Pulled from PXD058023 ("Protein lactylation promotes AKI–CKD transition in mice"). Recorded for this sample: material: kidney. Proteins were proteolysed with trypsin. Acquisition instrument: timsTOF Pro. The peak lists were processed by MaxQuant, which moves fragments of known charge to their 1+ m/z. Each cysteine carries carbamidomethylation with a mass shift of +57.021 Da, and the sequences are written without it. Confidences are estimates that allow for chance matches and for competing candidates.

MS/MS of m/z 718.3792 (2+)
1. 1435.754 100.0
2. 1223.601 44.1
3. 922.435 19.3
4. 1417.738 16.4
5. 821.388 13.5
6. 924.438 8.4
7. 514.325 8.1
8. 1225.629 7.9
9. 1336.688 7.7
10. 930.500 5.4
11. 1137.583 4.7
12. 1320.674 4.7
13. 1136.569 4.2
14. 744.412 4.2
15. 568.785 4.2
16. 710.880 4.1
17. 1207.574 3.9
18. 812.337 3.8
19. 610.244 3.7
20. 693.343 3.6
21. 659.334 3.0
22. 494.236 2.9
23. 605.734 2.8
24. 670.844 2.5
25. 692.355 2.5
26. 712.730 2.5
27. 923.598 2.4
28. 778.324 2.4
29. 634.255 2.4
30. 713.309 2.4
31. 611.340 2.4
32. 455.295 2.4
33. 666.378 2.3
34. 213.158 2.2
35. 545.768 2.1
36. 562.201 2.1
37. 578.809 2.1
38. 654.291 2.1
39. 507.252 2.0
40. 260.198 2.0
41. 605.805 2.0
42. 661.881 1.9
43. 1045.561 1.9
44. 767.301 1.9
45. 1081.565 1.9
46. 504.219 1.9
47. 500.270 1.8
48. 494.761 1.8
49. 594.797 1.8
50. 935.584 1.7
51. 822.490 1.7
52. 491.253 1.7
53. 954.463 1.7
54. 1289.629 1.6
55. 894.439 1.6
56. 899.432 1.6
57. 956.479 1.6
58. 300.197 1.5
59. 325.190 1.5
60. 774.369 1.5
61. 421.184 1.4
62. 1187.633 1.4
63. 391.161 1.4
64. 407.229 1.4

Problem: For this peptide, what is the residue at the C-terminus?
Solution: It is lysine (K).

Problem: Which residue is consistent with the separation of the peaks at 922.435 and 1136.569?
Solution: For a gap of 214.134, the match is lysine (K) with hydroxyisobutyrylation, with residue mass 214.132.

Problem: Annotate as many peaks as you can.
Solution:
y2 +LK 260.198
y5 +WMD 692.355
y6 +E 821.388
y7 +T 922.435
y8 +K[hydroxyisobutyryl] 1136.569
y8²⁺ 568.785
y9 +S 1223.601
y10 +L 1336.688
b2 +VL 213.158
b3 +S 300.197
b4 +K[hydroxyisobutyryl] 514.325
b6 +TE 744.412
b7 +W 930.500
b10 +MDL 1289.629
p 1435.754
int EWMD 562.201

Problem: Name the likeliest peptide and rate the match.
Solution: VLSK[hydroxyisobutyryl]TEWMDLK [probable]

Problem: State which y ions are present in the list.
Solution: y2, y5, y6, y7, y8, y9 and y10.